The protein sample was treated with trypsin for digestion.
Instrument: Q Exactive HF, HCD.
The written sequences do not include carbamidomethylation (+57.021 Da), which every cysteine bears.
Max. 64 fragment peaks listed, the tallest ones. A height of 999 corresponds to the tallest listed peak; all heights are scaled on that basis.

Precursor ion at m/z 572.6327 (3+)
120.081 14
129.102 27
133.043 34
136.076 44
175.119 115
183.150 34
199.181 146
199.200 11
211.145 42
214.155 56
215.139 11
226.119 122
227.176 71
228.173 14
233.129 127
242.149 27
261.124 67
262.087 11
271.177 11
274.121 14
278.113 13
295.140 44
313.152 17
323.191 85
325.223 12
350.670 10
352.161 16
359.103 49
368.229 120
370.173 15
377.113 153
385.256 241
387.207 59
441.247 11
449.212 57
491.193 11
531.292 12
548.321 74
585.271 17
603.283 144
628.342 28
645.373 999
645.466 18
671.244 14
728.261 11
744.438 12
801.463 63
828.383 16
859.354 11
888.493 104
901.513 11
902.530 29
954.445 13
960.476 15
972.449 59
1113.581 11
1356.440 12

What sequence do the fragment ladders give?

The precursor at m/z 572.6327 with charge 3+ has a neutral mass of 1714.876 Da.

y fragments, read from the C-terminus, starting with one water and one proton (19.018):
y1 175.119: +156.101 = R
y3 385.256: +210.137 = maybe L/I + P; order not shown
y4 548.321: +163.065 = Y
y5 645.373: +97.052 = P
y6 744.438: +99.065 = V
y7 801.463: +57.025 = G
y8 888.493: +87.030 = S
Last y ion to whole peptide (MH+): 827.39 = a gap that this step does not resolve

For the b series, read from the N-terminus and start from a proton (1.007):
b2 227.176: +226.169 = tentatively L/I + L/I
b3 387.207: +160.031 = C(+57.02)
b5 603.283: +216.076 = maybe D + T, or E + S; order not shown
b(n) 972.449: +369.166 = a gap that this step does not resolve

b 603.283 plus y 888.493 differs from the neutral mass plus two protons by 225.11 = maybe P + Q; order not shown

Together the steps give [226.169 Da]C[216.076 Da][225.11 Da]SGVPY[210.137 Da]R, with each open stretch written as its mass.

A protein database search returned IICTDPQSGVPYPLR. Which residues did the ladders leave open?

Gap 226.169 -> II (226.168)
Gap 216.076 -> TD (216.075)
Gap 225.11 -> PQ (225.111)
Gap 210.137 -> PL (210.137)
Whole peptide: calculated 1714.871 Da, measured 1714.876.

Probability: 0.99
Peak assignments: y1 (175.119), y3 (385.256), y4 (548.321), y5 (645.373), y5^2 (323.191), y6 (744.438), y7 (801.463), y8 (888.493), b2 (227.176), b3 (387.207), b5 (603.283), b9 (972.449), y2-NH3 (271.177), y3-NH3 (368.229), y4-NH3 (531.292), y5-NH3 (628.342), b5-H2O (585.271), b9-H2O (954.445), a2 (199.181), internal PL-CO (183.150), internal PL (211.145), internal PQ (226.119), internal PY-CO (233.129), internal PY (261.124), internal CT (262.087), internal IC (274.121), internal PQS-H2O (295.140), internal PQS (313.152), internal CTD-H2O (359.103), internal PQSG (370.173), internal CTD (377.113), C(cam) immonium (133.043), Y immonium (136.076)